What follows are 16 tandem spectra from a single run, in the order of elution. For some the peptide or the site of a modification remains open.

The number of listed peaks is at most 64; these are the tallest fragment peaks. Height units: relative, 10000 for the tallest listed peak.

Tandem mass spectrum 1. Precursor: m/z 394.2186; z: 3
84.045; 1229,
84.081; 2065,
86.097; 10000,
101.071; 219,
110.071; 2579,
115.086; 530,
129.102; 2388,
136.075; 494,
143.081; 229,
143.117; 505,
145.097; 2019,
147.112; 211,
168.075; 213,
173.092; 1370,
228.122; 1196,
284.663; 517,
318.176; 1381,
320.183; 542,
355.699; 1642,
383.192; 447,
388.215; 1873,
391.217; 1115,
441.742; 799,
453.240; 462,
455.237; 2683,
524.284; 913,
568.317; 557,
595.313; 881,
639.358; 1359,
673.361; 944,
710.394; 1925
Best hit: QGLTAAAIHGNK 0.99
Error: -1.7 ppm
Cleavages seen: 8 of 11
Ions assigned:
84.045; 1229 <immonium Q-NH3>,
84.081; 2065 <immonium K-NH3>,
86.097; 10000 <immonium L/I>,
101.071; 219 <a1>,
110.071; 2579 <immonium H>,
115.086; 530 <internal AA-CO>,
129.102; 2388 <y1-H2O>,
136.075; 494 <?>,
143.081; 229 <internal AA>,
143.117; 505 <?>,
145.097; 2019 <internal TA-CO>,
147.112; 211 <y1>,
168.075; 213 <b2-H2O>,
173.092; 1370 <internal TA>,
228.122; 1196 <y4^2>,
284.663; 517 <y5^2>,
318.176; 1381 <y3>,
320.183; 542 <y6^2>,
355.699; 1642 <y7^2>,
383.192; 447 <b4-NH3>,
388.215; 1873 <prec-H2O^3>,
391.217; 1115 <y8^2>,
441.742; 799 <y9^2>,
453.240; 462 <b5-H2O>,
455.237; 2683 <y4>,
524.284; 913 <b6-H2O>,
568.317; 557 <y5>,
595.313; 881 <b7-H2O>,
639.358; 1359 <y6>,
673.361; 944 <?>,
710.394; 1925 <y7>

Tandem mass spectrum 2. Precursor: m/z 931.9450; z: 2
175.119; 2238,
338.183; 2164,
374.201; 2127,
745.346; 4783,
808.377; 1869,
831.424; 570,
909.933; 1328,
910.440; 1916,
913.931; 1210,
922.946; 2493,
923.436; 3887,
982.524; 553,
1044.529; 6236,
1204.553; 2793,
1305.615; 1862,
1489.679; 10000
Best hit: KGSTPSTC(cam)PTC(cam)GGIGQVR 0.90
Error: -1.1 ppm
Cleavages seen: 5 of 17
Ions assigned:
175.119; 2238 <y1>,
338.183; 2164 <?>,
374.201; 2127 <b4>,
745.346; 4783 <y14^2>,
808.377; 1869 <?>,
831.424; 570 <?>,
909.933; 1328 <?>,
910.440; 1916 <?>,
913.931; 1210 <?>,
922.946; 2493 <prec-H2O^2>,
923.436; 3887 <prec-NH3^2>,
982.524; 553 <?>,
1044.529; 6236 <y10>,
1204.553; 2793 <y11>,
1305.615; 1862 <y12>,
1489.679; 10000 <y14>

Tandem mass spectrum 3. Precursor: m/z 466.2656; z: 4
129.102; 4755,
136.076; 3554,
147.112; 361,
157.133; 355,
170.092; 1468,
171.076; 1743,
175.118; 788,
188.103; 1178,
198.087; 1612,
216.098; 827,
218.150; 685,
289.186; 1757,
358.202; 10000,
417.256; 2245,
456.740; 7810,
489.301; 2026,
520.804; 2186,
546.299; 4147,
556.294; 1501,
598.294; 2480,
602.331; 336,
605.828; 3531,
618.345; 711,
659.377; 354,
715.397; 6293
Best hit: LKHHPVISQYLEGGKR 0.90
Error: +0.6 ppm
Cleavages seen: 5 of 15
Ions assigned:
129.102; 4755 <?>,
136.076; 3554 <immonium Y>,
147.112; 361 <?>,
157.133; 355 <?>,
170.092; 1468 <?>,
171.076; 1743 <?>,
175.118; 788 <y1>,
188.103; 1178 <?>,
198.087; 1612 <?>,
216.098; 827 <?>,
218.150; 685 <?>,
289.186; 1757 <?>,
358.202; 10000 <?>,
417.256; 2245 <y4>,
456.740; 7810 <?>,
489.301; 2026 <?>,
520.804; 2186 <b9^2>,
546.299; 4147 <y5>,
556.294; 1501 <?>,
598.294; 2480 <?>,
602.331; 336 <b10^2>,
605.828; 3531 <?>,
618.345; 711 <?>,
659.377; 354 <y6>,
715.397; 6293 <?>

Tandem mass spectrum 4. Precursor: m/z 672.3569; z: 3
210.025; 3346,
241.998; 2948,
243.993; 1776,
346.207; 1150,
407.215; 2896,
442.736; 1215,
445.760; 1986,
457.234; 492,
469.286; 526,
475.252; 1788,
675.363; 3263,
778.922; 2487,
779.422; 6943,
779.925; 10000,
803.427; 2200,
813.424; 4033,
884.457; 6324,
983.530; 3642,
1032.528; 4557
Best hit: RLAQSQEAVTQQSIEAQK 0.90
Error: +2.3 ppm
Cleavages seen: 8 of 17
Ions assigned:
210.025; 3346 <?>,
241.998; 2948 <?>,
243.993; 1776 <?>,
346.207; 1150 <y3>,
407.215; 2896 <b7^2>,
442.736; 1215 <b8^2>,
445.760; 1986 <?>,
457.234; 492 <y4-H2O>,
469.286; 526 <b4>,
475.252; 1788 <y4>,
675.363; 3263 <y6>,
778.922; 2487 <?>,
779.422; 6943 <?>,
779.925; 10000 <?>,
803.427; 2200 <y7>,
813.424; 4033 <b7>,
884.457; 6324 <b8>,
983.530; 3642 <b9>,
1032.528; 4557 <y9>

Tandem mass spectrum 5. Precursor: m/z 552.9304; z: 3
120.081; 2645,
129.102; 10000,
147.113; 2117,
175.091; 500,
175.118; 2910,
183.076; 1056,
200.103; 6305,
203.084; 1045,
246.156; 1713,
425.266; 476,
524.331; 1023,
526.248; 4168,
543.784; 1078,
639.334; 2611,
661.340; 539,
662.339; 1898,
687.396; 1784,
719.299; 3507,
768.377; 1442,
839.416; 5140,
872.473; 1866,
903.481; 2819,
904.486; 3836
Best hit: AKTEC(cam)EVAEISYEK 0.90
Error: -1.1 ppm
Cleavages seen: 6 of 13
Ions assigned:
120.081; 2645 <?>,
129.102; 10000 <y1-H2O>,
147.113; 2117 <y1>,
175.091; 500 <?>,
175.118; 2910 <?>,
183.076; 1056 <?>,
200.103; 6305 <?>,
203.084; 1045 <?>,
246.156; 1713 <?>,
425.266; 476 <?>,
524.331; 1023 <?>,
526.248; 4168 <y4>,
543.784; 1078 <?>,
639.334; 2611 <y5>,
661.340; 539 <?>,
662.339; 1898 <?>,
687.396; 1784 <?>,
719.299; 3507 <b6>,
768.377; 1442 <y6>,
839.416; 5140 <y7>,
872.473; 1866 <?>,
903.481; 2819 <?>,
904.486; 3836 <?>

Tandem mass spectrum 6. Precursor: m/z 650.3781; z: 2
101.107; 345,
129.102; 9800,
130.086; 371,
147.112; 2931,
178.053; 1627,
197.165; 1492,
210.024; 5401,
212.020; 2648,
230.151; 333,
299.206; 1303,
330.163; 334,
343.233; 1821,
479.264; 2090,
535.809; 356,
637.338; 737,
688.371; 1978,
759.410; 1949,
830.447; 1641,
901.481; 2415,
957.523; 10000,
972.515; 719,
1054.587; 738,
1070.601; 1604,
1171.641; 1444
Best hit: KTLPEETLAAVK 0.90
Error: -2.2 ppm
Cleavages seen: 5 of 11
Ions assigned:
101.107; 345 <a1>,
129.102; 9800 <y1-H2O>,
130.086; 371 <y1-NH3>,
147.112; 2931 <y1>,
178.053; 1627 <?>,
197.165; 1492 <?>,
210.024; 5401 <?>,
212.020; 2648 <?>,
230.151; 333 <b2>,
299.206; 1303 <y3-H2O>,
330.163; 334 <?>,
343.233; 1821 <b3>,
479.264; 2090 <y9^2>,
535.809; 356 <y10^2>,
637.338; 737 <?>,
688.371; 1978 <?>,
759.410; 1949 <?>,
830.447; 1641 <?>,
901.481; 2415 <?>,
957.523; 10000 <y9>,
972.515; 719 <?>,
1054.587; 738 <b10>,
1070.601; 1604 <y10>,
1171.641; 1444 <y11>
Further peaks fit a co-eluting peptide: TDLAAAAGLQTNR [z=2] - 330.16 (b3), 688.37 (y6), 759.41 (y7), 830.45 (y8), 901.48 (y9), 972.52 (y10)

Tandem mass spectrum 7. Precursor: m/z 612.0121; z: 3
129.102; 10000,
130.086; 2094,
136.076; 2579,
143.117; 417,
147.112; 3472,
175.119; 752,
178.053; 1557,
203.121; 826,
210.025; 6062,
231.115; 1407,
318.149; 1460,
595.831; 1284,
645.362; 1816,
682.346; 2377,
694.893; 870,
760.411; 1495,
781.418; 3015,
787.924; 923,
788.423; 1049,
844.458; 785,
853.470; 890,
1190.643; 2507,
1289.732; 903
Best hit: KSVMVVSADVYRPAAIK 0.90
Error: -2.1 ppm
Cleavages seen: 7 of 16
Ions assigned:
129.102; 10000 <y1-H2O>,
130.086; 2094 <y1-NH3>,
136.076; 2579 <immonium Y>,
143.117; 417 <?>,
147.112; 3472 <y1>,
175.119; 752 <?>,
178.053; 1557 <?>,
203.121; 826 <internal VM-CO>,
210.025; 6062 <?>,
231.115; 1407 <internal VM>,
318.149; 1460 <internal SVM>,
595.831; 1284 <y11^2>,
645.362; 1816 <y12^2>,
682.346; 2377 <?>,
694.893; 870 <y13^2>,
760.411; 1495 <y14^2>,
781.418; 3015 <?>,
787.924; 923 <b15^2>,
788.423; 1049 <b15^2 isotope>,
844.458; 785 <b16^2>,
853.470; 890 <y16^2>,
1190.643; 2507 <y11>,
1289.732; 903 <y12>

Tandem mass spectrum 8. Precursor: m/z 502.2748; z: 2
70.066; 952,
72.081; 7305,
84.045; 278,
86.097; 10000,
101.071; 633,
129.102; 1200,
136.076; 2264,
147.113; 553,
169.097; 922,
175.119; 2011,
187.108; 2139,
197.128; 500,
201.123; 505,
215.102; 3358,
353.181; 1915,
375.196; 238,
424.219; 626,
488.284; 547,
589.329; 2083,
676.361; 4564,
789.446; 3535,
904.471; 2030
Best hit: VDLSTLAER 0.99
Error: +0.5 ppm
Cleavages seen: 7 of 8
Ions assigned:
70.066; 952 <?>,
72.081; 7305 <immonium V>,
84.045; 278 <immonium E-H2O>,
86.097; 10000 <immonium L/I>,
101.071; 633 <?>,
129.102; 1200 <?>,
136.076; 2264 <?>,
147.113; 553 <?>,
169.097; 922 <?>,
175.119; 2011 <y1>,
187.108; 2139 <a2>,
197.128; 500 <?>,
201.123; 505 <internal LS>,
215.102; 3358 <b2>,
353.181; 1915 <?>,
375.196; 238 <y3>,
424.219; 626 <?>,
488.284; 547 <y4>,
589.329; 2083 <y5>,
676.361; 4564 <y6>,
789.446; 3535 <y7>,
904.471; 2030 <y8>

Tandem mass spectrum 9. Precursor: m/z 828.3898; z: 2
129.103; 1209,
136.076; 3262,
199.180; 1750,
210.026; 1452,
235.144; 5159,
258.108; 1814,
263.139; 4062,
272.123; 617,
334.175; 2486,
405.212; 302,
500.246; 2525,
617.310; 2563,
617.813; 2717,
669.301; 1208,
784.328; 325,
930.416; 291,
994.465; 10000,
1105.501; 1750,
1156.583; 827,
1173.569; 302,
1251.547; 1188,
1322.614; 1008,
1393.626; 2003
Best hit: YVAAEQPLDC(cam)AGSFK 0.90
Error: -0.6 ppm
Cleavages seen: 6 of 14
Ions assigned:
129.103; 1209 <y1-H2O>,
136.076; 3262 <immonium Y>,
199.180; 1750 <?>,
210.026; 1452 <?>,
235.144; 5159 <a2>,
258.108; 1814 <internal EQ>,
263.139; 4062 <b2>,
272.123; 617 <internal AAE>,
334.175; 2486 <b3>,
405.212; 302 <b4>,
500.246; 2525 <?>,
617.310; 2563 <?>,
617.813; 2717 <?>,
669.301; 1208 <y6>,
784.328; 325 <y7>,
930.416; 291 <?>,
994.465; 10000 <y9>,
1105.501; 1750 <y10-NH3>,
1156.583; 827 <?>,
1173.569; 302 <?>,
1251.547; 1188 <?>,
1322.614; 1008 <y12>,
1393.626; 2003 <y13>

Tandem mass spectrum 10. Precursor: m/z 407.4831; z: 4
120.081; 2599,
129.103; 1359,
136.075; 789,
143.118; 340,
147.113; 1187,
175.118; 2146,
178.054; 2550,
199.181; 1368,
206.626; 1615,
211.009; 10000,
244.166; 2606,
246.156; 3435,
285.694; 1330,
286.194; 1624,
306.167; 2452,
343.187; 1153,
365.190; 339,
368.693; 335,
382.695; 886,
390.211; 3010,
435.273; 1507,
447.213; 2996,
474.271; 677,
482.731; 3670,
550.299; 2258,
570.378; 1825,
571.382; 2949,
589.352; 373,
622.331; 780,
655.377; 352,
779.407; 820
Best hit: LNHLSGLLPAHLDAR 0.99
Error: +1.9 ppm
Cleavages seen: 7 of 14
Ions assigned:
120.081; 2599 <?>,
129.103; 1359 <?>,
136.075; 789 <?>,
143.118; 340 <?>,
147.113; 1187 <?>,
175.118; 2146 <y1>,
178.054; 2550 <?>,
199.181; 1368 <?>,
206.626; 1615 <?>,
211.009; 10000 <?>,
244.166; 2606 <?>,
246.156; 3435 <y2>,
285.694; 1330 <?>,
286.194; 1624 <?>,
306.167; 2452 <y5^2>,
343.187; 1153 <?>,
365.190; 339 <b3>,
368.693; 335 <?>,
382.695; 886 <?>,
390.211; 3010 <y7^2>,
435.273; 1507 <?>,
447.213; 2996 <?>,
474.271; 677 <y4>,
482.731; 3670 <?>,
550.299; 2258 <?>,
570.378; 1825 <?>,
571.382; 2949 <?>,
589.352; 373 <?>,
622.331; 780 <b6>,
655.377; 352 <?>,
779.407; 820 <y7>

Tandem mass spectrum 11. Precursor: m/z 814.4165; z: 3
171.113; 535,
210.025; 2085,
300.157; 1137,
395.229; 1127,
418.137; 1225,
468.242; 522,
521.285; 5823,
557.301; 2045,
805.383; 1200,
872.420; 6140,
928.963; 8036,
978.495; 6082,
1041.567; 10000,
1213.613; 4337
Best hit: LGESVVIC(cam)EQIGDPATSKGPVER 0.90
Error: +0.4 ppm
Cleavages seen: 8 of 22
Ions assigned:
171.113; 535 <b2>,
210.025; 2085 <?>,
300.157; 1137 <b3>,
395.229; 1127 <?>,
418.137; 1225 <internal C(cam)EQ>,
468.242; 522 <b5-H2O>,
521.285; 5823 <y10^2>,
557.301; 2045 <y5>,
805.383; 1200 <?>,
872.420; 6140 <y16^2>,
928.963; 8036 <y17^2>,
978.495; 6082 <y18^2>,
1041.567; 10000 <y10>,
1213.613; 4337 <y12>

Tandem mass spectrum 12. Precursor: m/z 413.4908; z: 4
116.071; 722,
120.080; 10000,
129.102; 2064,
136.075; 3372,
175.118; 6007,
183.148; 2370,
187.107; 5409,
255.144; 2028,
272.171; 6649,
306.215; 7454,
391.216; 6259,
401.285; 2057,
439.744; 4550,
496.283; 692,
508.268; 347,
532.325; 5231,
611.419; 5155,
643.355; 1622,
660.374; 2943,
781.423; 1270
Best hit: RQGKPVDPLQFLPR 0.90
Error: -1.5 ppm
Cleavages seen: 6 of 13
Ions assigned:
116.071; 722 <?>,
120.080; 10000 <immonium F>,
129.102; 2064 <?>,
136.075; 3372 <?>,
175.118; 6007 <y1>,
183.148; 2370 <?>,
187.107; 5409 <?>,
255.144; 2028 <y2-NH3>,
272.171; 6649 <y2>,
306.215; 7454 <?>,
391.216; 6259 <b7^2>,
401.285; 2057 <?>,
439.744; 4550 <b8^2>,
496.283; 692 <b9^2>,
508.268; 347 <?>,
532.325; 5231 <y4>,
611.419; 5155 <?>,
643.355; 1622 <y5-NH3>,
660.374; 2943 <y5>,
781.423; 1270 <b7>

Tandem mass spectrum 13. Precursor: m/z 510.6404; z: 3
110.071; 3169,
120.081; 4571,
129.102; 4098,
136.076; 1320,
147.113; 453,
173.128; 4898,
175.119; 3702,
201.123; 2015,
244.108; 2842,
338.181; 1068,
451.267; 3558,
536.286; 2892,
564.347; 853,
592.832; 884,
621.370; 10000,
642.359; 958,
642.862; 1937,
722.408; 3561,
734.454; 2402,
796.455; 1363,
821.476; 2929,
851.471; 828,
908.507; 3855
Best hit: GKLPGLTELGLLYR 0.90
Error: +1.1 ppm
Cleavages seen: 6 of 13
Ions assigned:
110.071; 3169 <?>,
120.081; 4571 <?>,
129.102; 4098 <?>,
136.076; 1320 <immonium Y>,
147.113; 453 <?>,
173.128; 4898 <?>,
175.119; 3702 <y1>,
201.123; 2015 <?>,
244.108; 2842 <?>,
338.181; 1068 <y2>,
451.267; 3558 <y3>,
536.286; 2892 <?>,
564.347; 853 <y4>,
592.832; 884 <?>,
621.370; 10000 <y5>,
642.359; 958 <?>,
642.862; 1937 <?>,
722.408; 3561 <?>,
734.454; 2402 <y6>,
796.455; 1363 <b8>,
821.476; 2929 <?>,
851.471; 828 <?>,
908.507; 3855 <?>

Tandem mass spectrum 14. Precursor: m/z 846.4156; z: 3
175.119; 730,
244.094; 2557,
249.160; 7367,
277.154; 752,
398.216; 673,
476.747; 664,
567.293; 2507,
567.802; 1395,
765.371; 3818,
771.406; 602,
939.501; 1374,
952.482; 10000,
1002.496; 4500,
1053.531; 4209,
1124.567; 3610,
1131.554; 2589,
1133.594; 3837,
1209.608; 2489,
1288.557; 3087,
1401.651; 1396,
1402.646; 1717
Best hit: YLGQDVEFFSNLATPTDQIHNK 0.60
Ions assigned:
175.119; 730 <?>,
244.094; 2557 <internal QD>,
249.160; 7367 <a2>,
277.154; 752 <b2>,
398.216; 673 <y3>,
476.747; 664 <y8^2>,
567.293; 2507 <?>,
567.802; 1395 <?>,
765.371; 3818 <?>,
771.406; 602 <?>,
939.501; 1374 <?>,
952.482; 10000 <y8>,
1002.496; 4500 <?>,
1053.531; 4209 <y9>,
1124.567; 3610 <y10>,
1131.554; 2589 <?>,
1133.594; 3837 <?>,
1209.608; 2489 <?>,
1288.557; 3087 <?>,
1401.651; 1396 <?>,
1402.646; 1717 <?>

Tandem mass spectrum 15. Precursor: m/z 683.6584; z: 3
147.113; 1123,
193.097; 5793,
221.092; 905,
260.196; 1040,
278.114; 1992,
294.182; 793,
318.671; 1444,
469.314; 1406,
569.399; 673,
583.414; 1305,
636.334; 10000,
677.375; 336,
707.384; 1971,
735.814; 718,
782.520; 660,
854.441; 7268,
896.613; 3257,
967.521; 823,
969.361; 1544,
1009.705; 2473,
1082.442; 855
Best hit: LSESDC(cam)YNLIFAPGFSTK 0.90
Error: -1.3 ppm
Cleavages seen: 5 of 17
Ions assigned:
147.113; 1123 <y1>,
193.097; 5793 <?>,
221.092; 905 <?>,
260.196; 1040 <?>,
278.114; 1992 <internal YN>,
294.182; 793 <?>,
318.671; 1444 <y6^2>,
469.314; 1406 <?>,
569.399; 673 <?>,
583.414; 1305 <?>,
636.334; 10000 <y6>,
677.375; 336 <?>,
707.384; 1971 <?>,
735.814; 718 <?>,
782.520; 660 <?>,
854.441; 7268 <y8>,
896.613; 3257 <?>,
967.521; 823 <y9>,
969.361; 1544 <b8>,
1009.705; 2473 <?>,
1082.442; 855 <b9>
Further peaks fit a co-eluting peptide: AGVKLTVLPLLLK [z=2] - 260.20 (y2), 469.31 (b5), 583.41 (y5), 896.61 (y8), 1009.71 (y9)

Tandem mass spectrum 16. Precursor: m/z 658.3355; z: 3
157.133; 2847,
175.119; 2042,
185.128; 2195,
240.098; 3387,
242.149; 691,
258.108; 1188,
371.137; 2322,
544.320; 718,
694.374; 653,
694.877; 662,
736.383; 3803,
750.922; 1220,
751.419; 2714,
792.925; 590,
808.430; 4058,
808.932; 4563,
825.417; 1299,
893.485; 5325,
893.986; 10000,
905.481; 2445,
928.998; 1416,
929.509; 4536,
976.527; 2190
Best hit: EQMLSALSHAFVDGQALR 0.90
Error: +0.5 ppm
Cleavages seen: 7 of 17
Ions assigned:
157.133; 2847 <?>,
175.119; 2042 <y1>,
185.128; 2195 <?>,
240.098; 3387 <b2-H2O>,
242.149; 691 <?>,
258.108; 1188 <b2>,
371.137; 2322 <b3-H2O>,
544.320; 718 <y5>,
694.374; 653 <?>,
694.877; 662 <?>,
736.383; 3803 <y14^2>,
750.922; 1220 <?>,
751.419; 2714 <?>,
792.925; 590 <y15^2>,
808.430; 4058 <?>,
808.932; 4563 <?>,
825.417; 1299 <?>,
893.485; 5325 <?>,
893.986; 10000 <?>,
905.481; 2445 <y8>,
928.998; 1416 <?>,
929.509; 4536 <?>,
976.527; 2190 <y9>

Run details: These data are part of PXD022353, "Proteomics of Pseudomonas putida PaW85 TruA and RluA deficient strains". Sample: Pseudomonas putida KT2440. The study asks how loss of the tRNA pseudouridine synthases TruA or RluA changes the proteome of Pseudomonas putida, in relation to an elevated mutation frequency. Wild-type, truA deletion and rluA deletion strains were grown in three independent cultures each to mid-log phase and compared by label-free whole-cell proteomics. The sample: strain: PaW85 (KT2440 isogenic); material: whole cells; genotype: truA deletion; medium: M9 glucose + casamino acids; time: mid-log phase. The digesting enzyme was trypsin. Instrument | LTQ Orbitrap XL.